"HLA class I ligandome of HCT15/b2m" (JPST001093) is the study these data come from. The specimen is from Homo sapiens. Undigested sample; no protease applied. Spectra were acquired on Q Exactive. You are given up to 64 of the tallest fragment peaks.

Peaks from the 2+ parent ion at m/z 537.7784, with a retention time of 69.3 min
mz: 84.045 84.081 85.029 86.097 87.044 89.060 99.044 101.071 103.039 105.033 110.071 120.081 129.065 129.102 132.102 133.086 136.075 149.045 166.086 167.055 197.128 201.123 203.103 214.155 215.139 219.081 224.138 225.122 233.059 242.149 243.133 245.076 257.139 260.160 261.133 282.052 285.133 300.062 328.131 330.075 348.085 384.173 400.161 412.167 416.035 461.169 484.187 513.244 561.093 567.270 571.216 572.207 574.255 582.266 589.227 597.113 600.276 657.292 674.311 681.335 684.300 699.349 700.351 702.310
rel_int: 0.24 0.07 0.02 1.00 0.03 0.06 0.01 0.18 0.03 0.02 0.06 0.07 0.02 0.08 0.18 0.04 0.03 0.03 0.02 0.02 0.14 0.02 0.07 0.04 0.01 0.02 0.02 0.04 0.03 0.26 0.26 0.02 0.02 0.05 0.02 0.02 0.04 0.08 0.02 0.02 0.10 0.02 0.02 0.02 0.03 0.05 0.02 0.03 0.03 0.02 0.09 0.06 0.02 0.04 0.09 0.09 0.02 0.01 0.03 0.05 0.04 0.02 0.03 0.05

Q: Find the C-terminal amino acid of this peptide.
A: Residue: leucine or isoleucine (L/I).

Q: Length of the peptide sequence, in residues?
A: A total of 9 residues.

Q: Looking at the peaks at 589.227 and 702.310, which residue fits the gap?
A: Difference 113.083, in line with leucine or isoleucine (L/I) (residue mass 113.084).

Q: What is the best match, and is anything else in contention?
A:
* QLCEDIIQL (almost certain, 99%)

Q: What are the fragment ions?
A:
132.102  y1
260.160  y2
242.149  b2
589.227  b5
702.310  b6
243.133  y2-NH3
224.138  b2-H2O
225.122  b2-NH3
328.131  b3-NH3
571.216  b5-H2O
684.300  b6-H2O
101.071  a1
214.155  a2
233.059  internal CE
245.076  internal ED
330.075  internal CED-H2O
348.085  internal CED
461.169  internal LCED
84.045  imm. E-H2O
86.097  imm. L/I

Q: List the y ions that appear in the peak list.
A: y1 and y2.

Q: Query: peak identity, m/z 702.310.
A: m/z 702.310 represents b6, namely the first 6 residues (QLCEDI), charge 1+.

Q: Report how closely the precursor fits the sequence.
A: Using the theoretical m/z of 537.7786, one obtains an error of -0.4 ppm.

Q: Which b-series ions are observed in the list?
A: b2, b5 and b6.